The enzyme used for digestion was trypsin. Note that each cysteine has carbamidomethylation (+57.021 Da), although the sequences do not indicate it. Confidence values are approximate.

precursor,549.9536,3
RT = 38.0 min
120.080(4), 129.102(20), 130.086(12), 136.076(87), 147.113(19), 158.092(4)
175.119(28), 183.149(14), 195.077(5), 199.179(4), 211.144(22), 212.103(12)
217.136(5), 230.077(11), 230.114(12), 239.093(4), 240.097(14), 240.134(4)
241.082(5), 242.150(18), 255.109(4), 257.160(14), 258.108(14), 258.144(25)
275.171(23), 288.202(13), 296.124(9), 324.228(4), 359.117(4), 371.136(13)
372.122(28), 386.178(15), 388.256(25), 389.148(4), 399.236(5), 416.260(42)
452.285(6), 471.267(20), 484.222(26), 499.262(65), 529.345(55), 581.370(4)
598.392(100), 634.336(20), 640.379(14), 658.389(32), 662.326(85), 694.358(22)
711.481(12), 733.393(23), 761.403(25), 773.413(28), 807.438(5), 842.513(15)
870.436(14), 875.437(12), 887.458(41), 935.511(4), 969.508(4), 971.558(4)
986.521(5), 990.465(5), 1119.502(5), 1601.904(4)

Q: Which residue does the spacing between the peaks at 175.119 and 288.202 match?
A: They sit 113.083 apart, and that matches leucine or isoleucine (L/I) (residue mass 113.084).

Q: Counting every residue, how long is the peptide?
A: The peptide has 13 residues.

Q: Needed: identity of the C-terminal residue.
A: Residue: arginine (R).

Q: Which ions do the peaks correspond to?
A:
immonium Y	136.076
y1-NH3	158.092
y1	175.119
int ND	230.077
int IQ	242.150
b2-NH3	255.109
y2	288.202
int NDE	359.117
b3	386.178
y3-NH3	399.236
y3	416.260
a4	471.267
b4	499.262
y4	529.345
y5-H2O	640.379
y5	658.389
b5	662.326
y6	773.413
y7-NH3	870.436
b7	875.437
y7	887.458
y8-NH3	969.508
y8	986.521
b8	990.465
b9	1119.502

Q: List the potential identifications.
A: {"DRNLYVNDEIQIR": "99%"}
Likely co-fragmented peptide: QEMLPIIQK, 2+, precursor 550.31. Ions: y1 147.113, b2 258.108, y2 275.171, y3 388.256, b3 389.148, y5 598.392, y6 711.481, y7 842.513, y8 971.558